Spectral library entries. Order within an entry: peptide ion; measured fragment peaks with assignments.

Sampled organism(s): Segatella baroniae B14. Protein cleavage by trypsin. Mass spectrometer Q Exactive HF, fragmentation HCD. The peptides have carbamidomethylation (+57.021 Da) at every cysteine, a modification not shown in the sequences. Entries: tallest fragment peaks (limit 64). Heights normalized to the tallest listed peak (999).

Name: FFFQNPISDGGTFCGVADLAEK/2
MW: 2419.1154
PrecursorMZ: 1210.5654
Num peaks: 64
183.150 87
217.098 60
243.109 102 int(QN)
258.145 75 y2-H2O
263.139 130
267.149 341 a2
276.132 230 int(FQ)
295.144 451 b2
308.161 55
325.188 69 int(NPI)
347.140 142
347.193 163 y3
373.151 100
390.176 191 int(FQN)
413.202 57 int(PISD)
423.203 106 int(FFQ)
442.213 133 b3
459.237 81
460.279 206 y4
475.198 55
492.226 58
503.195 67
520.219 54
537.245 76 int(FFQN)
569.285 56
570.273 112 b4
575.303 199 y5
622.270 55
639.294 153
646.340 364 y6
656.322 87 a5
667.287 221 b5-NH3
684.315 187 b5
764.341 75 b6-NH3
781.372 55 b6
802.429 270 y8
859.901 52 y17-H2O²⁺
868.904 121 y17²⁺
877.430 90 b7-NH3
894.445 65 b7
962.461 256 y9
1091.484 75
1109.526 189 y10
1162.503 57
1180.497 53
1267.596 153 y12
1269.526 64
1277.556 117
1278.534 86
1306.609 51 y13-H2O
1324.622 552 y13
1439.645 254 y14
1444.643 86
1508.656 70 y15-H2O
1526.680 709 y15
1590.695 50
1639.773 125 y16
1640.754 77
1718.822 135 y17-H2O
1719.782 82 y17-NH3
1736.818 999 y17
1738.799 215
1850.868 243 y18
1852.834 71
Certainty: very strong, 99%